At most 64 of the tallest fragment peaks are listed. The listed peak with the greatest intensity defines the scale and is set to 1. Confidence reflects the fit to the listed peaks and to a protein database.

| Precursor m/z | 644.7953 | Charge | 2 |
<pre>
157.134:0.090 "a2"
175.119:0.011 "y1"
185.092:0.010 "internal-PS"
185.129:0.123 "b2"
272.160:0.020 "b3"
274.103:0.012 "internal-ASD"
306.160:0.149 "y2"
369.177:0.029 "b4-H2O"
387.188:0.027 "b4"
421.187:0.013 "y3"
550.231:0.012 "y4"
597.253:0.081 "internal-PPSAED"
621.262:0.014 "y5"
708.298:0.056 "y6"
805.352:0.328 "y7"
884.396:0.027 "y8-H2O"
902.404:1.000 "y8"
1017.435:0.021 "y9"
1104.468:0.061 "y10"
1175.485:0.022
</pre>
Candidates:
* LASDPPSAEDMR | 0.99
Elemental formula: C52H85N15O21S
Monoisotopic mass: 1287.5765 Da
Explained intensity: 99%
Cleavages seen: 10 of 11
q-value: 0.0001
Protein match: Cytochrome P450 306a1 (LOC113504562, A0A7E5WPN3)
Taxon: Trichoplusia ni

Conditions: The study's record names Spodoptera frugiperda and Trichoplusia ni. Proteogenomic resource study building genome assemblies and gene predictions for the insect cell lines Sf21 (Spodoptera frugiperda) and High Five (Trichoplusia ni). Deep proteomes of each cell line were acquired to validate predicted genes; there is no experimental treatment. Experimental condition: strain: High Five; material: cells; extract: tryptic peptides, high pH reversed-phase prefractionated; method: MaxQuant Andromeda peak list, HCD FTMS. The digest was prepared with trypsin. Charge deconvolution was applied to those fragments whose charge was readable.